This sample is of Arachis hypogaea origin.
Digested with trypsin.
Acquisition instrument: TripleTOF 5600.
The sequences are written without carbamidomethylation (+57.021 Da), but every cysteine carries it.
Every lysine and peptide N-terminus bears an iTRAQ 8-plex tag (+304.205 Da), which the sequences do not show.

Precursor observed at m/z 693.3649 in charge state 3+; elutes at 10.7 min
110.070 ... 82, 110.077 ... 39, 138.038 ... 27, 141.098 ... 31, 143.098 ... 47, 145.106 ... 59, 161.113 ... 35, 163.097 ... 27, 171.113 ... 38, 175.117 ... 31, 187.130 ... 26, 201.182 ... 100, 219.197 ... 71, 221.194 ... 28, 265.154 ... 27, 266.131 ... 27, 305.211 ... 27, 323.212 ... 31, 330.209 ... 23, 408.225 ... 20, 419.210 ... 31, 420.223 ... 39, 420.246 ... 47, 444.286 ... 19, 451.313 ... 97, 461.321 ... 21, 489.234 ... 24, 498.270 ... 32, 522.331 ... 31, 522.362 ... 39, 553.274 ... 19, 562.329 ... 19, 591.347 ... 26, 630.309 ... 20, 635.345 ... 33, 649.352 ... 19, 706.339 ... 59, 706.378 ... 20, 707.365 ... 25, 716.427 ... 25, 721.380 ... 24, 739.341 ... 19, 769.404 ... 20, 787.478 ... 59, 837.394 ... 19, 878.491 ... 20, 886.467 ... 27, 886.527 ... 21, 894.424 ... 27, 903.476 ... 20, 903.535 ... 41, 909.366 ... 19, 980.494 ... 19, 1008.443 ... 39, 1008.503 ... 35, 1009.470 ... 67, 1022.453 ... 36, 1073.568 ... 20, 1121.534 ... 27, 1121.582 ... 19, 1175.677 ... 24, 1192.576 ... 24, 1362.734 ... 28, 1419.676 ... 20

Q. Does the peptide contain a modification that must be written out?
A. No, nothing to report.

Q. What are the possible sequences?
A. DSQAMGNLAVAGHAK
Reliability: 99%

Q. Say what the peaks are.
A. imm H at 110.07 | whole tag at 305.21 | y3++ at 330.21 | b1 at 420.25 | y1 at 451.31 | y2 at 522.36 | b3 at 635.35 | b4 at 706.38 | y4 at 716.43 | y5 at 787.48 | b5 at 837.39 | y6 at 886.53 | b6 at 894.42 | b7 at 1008.44 | b8 at 1121.53 | b9 at 1192.58 | b11 at 1362.73 | b12 at 1419.68

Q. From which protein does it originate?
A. NAD(+) diphosphatase (Ahy_B10g100660, A0A444WXE9), residues 199 to 213.

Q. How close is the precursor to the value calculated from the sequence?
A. Taking 693.3806 as the calculated m/z, the error equals -22.6 ppm.